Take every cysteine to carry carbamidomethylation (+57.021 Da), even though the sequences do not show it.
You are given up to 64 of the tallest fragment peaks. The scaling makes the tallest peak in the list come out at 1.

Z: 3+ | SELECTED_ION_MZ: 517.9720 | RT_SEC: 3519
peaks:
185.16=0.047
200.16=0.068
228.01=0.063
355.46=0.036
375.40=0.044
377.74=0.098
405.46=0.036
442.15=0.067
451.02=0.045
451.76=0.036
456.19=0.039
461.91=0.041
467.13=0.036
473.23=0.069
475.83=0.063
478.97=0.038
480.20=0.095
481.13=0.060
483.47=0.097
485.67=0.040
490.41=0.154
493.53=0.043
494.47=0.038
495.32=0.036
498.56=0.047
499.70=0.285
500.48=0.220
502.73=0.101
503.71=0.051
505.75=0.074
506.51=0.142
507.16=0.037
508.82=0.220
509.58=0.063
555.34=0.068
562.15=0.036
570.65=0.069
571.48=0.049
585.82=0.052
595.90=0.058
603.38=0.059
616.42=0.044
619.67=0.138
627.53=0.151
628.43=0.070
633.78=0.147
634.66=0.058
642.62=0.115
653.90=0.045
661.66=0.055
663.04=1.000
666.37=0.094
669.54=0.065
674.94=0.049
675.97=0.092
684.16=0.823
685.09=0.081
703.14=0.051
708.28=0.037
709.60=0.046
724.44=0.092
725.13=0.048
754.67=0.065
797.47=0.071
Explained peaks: nothing assigned
First choice: no reliable match

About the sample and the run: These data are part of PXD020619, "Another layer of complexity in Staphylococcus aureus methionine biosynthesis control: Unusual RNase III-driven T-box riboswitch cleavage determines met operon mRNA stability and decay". The origin of the sample is Staphylococcus aureus subsp. aureus str. Newman. Enzymatic digestion was performed using trypsin. The fragmentation method was CID. Low-resolution MS/MS; allow 0.5 m/z on fragment masses.